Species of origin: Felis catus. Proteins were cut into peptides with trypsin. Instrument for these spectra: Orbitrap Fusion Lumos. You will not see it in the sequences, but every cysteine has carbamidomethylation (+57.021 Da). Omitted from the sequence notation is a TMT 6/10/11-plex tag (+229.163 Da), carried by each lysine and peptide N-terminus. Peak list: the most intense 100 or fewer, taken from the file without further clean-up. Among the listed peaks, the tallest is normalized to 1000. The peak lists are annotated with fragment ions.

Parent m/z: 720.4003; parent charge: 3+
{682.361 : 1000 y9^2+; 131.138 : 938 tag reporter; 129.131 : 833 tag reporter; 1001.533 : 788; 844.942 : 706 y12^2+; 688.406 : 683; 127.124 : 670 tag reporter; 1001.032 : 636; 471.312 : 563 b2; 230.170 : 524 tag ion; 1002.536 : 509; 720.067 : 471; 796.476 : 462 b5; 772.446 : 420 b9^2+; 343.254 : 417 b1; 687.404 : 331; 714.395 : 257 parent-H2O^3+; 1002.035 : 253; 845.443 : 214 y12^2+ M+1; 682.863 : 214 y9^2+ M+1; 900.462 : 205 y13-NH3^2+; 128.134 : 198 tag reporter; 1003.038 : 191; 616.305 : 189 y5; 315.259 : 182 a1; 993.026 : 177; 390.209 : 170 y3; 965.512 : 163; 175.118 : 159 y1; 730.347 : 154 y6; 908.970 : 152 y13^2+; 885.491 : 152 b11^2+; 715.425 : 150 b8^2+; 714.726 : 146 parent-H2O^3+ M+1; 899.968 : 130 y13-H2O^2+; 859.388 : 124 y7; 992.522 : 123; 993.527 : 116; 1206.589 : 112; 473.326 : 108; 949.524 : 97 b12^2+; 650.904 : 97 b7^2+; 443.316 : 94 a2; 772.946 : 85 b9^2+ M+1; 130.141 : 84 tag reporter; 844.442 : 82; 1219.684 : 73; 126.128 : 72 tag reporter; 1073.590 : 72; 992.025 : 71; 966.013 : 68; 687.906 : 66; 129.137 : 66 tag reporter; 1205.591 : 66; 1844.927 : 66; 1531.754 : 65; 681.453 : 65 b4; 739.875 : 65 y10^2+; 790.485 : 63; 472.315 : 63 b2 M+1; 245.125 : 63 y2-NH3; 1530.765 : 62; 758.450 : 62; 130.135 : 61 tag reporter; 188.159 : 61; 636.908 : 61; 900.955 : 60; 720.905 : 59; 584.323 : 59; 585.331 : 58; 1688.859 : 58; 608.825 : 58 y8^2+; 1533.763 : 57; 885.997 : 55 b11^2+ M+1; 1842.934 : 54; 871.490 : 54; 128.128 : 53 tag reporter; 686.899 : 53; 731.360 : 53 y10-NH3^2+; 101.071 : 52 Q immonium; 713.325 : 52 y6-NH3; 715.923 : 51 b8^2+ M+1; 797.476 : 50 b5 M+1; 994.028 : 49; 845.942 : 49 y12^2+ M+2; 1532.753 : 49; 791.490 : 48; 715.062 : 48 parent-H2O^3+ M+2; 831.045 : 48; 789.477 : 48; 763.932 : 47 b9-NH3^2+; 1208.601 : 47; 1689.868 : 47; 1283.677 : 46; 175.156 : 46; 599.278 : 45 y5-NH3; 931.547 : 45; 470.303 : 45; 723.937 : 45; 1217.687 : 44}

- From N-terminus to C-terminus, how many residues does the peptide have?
  It has 14 residues.

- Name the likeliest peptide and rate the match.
  1) LQPLDFKENPEQSR, probability 0.99